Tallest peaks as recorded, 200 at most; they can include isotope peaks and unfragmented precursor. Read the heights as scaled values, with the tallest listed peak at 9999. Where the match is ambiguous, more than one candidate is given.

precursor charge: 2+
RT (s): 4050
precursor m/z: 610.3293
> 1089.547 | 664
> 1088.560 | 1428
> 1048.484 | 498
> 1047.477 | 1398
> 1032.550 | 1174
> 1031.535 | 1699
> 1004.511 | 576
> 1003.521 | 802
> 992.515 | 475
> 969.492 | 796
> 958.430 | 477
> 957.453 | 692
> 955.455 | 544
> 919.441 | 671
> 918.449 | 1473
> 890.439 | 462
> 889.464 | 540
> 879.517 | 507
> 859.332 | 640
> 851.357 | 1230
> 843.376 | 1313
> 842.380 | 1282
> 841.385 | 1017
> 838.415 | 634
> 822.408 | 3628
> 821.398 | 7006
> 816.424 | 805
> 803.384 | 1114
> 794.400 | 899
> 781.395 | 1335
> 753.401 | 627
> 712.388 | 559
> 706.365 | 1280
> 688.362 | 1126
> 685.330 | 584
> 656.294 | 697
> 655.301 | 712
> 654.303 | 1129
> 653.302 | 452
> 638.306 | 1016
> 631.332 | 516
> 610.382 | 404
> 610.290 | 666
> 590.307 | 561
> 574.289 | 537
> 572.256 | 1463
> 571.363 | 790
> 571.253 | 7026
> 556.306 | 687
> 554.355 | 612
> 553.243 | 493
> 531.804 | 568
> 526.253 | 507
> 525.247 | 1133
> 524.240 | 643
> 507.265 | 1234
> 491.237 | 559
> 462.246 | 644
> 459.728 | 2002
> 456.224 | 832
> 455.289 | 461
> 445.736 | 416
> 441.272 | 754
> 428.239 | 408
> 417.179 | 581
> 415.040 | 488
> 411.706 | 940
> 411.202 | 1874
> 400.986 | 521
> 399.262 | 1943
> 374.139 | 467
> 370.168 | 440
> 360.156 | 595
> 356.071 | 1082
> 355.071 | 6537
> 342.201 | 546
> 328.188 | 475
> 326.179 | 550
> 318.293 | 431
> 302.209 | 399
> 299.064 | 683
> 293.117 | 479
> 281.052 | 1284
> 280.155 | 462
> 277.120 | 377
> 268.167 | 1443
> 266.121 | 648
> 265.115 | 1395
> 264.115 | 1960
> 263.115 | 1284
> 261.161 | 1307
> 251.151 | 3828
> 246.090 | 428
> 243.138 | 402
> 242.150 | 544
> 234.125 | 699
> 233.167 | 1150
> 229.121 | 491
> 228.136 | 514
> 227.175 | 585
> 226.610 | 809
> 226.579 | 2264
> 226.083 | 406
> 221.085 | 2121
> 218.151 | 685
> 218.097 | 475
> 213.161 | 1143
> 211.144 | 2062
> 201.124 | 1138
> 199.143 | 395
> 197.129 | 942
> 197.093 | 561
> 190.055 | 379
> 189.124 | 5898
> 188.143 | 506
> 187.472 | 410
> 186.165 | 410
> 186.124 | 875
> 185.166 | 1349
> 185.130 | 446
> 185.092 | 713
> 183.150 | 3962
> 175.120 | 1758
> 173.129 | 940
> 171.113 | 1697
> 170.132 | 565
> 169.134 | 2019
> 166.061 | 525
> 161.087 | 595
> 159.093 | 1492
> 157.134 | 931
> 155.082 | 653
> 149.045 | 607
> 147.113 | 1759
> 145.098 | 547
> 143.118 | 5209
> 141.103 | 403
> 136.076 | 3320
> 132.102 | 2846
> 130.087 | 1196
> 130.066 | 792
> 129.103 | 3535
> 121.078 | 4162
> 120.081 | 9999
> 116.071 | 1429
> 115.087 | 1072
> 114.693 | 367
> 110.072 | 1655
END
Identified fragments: {"132.102": "y1", "189.124": "y2", "302.209": "y3", "399.262": "y4", "251.151": "b2", "462.246": "b5", "280.155": "b6(2+)", "706.365": "b7", "821.398": "b8", "411.202": "b8(2+)", "918.449": "b9", "459.728": "b9(2+)", "1031.535": "b10", "1088.560": "b11", "171.113": "y2-H2O", "688.362": "b7-H2O", "803.384": "b8-H2O", "507.265": "b10-H2O(2+)", "268.167": "int. PLG", "360.156": "int. PFD", "417.179": "int. GPFD", "456.224": "int. PGGPF", "571.253": "int. PGGPFD", "110.072": "immonium H", "120.081": "immonium F", "411.706": "b8(2+) M+1", "572.256": "int. PGGPFD M+1", "822.408": "b8 M+1"}
Rank 1: LHPGGPFDPLGL
Estimated confidence: 99%
Modified residues: none
Chemical formula: C58H86N14O15
Error: +3.6 ppm
Share of listed intensity explained: 36%
Measured neutral mass: 1218.644 Da
Specificity: one end was not made by the enzyme

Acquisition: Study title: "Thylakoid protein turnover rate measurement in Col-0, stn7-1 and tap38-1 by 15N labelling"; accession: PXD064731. This one is from Arabidopsis thaliana. Thylakoid proteins reduced (TCEP), alkylated (iodoacetamide), trypsin in-solution digest, C18 desalting; nano-LC (Ultimate 3000, PepMap C18) on Orbitrap Exploris 240 with a long acetonitrile gradient; 15N metabolic labelling for turnover. Sample details: strain: Col-0; genotype: wild type; treatment: 15N metabolic labelling. Digest: trypsin. Instrument = Orbitrap Exploris 240; fragmentation = HCD.